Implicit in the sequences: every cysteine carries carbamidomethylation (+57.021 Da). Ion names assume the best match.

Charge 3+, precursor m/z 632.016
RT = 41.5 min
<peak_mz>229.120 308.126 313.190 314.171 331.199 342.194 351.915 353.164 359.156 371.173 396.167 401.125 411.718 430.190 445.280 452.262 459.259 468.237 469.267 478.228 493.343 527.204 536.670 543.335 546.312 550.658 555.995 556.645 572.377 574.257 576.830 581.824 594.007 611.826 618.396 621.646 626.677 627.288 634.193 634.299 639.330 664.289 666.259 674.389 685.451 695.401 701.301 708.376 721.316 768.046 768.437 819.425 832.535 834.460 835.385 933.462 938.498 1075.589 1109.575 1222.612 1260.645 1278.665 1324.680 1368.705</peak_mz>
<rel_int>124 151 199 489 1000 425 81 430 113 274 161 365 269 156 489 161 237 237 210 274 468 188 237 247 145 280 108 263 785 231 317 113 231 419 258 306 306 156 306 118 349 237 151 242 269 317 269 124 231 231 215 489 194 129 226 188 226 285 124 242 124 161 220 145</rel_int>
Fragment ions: {"331.199": "y3", "572.377": "y5", "685.451": "y6", "832.535": "y7", "445.280": "y8^2+", "581.824": "y11^2+", "639.330": "y12^2+", "229.120": "b2", "819.425": "b7", "313.190": "y3-H2O", "314.171": "y3-NH3", "1260.645": "y12-NH3", "478.228": "internal-FKDS"}
Match: DLLFKDSADGFLKIPSK
Estimated confidence: 0.99
Modifications: none
Chemical formula: C88H140N20O26
Theoretical neutral mass: 1893.0248 Da
Bonds covered: 9 of 16
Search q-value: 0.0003

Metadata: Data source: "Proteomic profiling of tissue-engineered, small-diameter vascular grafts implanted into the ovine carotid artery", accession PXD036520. The sample is from Ovis aries. For digestion, trypsin was used. Data acquired on timsTOF Pro.